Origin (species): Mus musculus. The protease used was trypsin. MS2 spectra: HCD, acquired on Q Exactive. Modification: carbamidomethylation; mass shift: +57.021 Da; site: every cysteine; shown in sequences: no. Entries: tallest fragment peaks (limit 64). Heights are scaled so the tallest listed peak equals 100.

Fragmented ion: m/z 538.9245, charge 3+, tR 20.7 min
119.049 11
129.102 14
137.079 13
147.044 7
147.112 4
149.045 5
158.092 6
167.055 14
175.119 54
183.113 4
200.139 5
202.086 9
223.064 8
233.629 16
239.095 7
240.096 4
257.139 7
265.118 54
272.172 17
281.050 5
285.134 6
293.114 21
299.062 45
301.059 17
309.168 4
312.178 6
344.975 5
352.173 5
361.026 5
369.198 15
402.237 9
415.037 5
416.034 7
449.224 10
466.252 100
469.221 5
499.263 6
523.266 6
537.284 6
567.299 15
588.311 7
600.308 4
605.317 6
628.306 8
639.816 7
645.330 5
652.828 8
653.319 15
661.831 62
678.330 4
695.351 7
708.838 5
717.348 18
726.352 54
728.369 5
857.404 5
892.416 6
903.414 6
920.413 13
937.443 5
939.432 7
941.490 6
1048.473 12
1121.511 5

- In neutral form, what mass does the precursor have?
  1613.752 Da = 3 × (m/z − 1.00728).

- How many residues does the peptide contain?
  Residue count: 13.

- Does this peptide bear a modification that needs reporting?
  No, nothing to report.

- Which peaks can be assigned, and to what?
  175.12: y1 +R; 312.18: y2 +H; 369.20: y3 +G; 466.25: y4 +P; 233.63: y4(2+); 567.30: y5 +T; 695.35: y6 +Q; 939.43: y8 +DE; 661.83: y11(2+) +NLR; 726.35: y12(2+) +E; 293.11: b2 +YE; 920.41: b7; 1048.47: b8 +Q; 158.09: y1-NH3; 352.17: y3-NH3; 449.22: y4-NH3; 678.33: y6-NH3; 652.83: y11-H2O(2+); 653.32: y11-NH3(2+); 717.35: y12-H2O(2+); 265.12: a2; 892.42: a7; 499.26: NLRD internal

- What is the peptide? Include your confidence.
  * YENLRDEQTPGHR, probability 0.99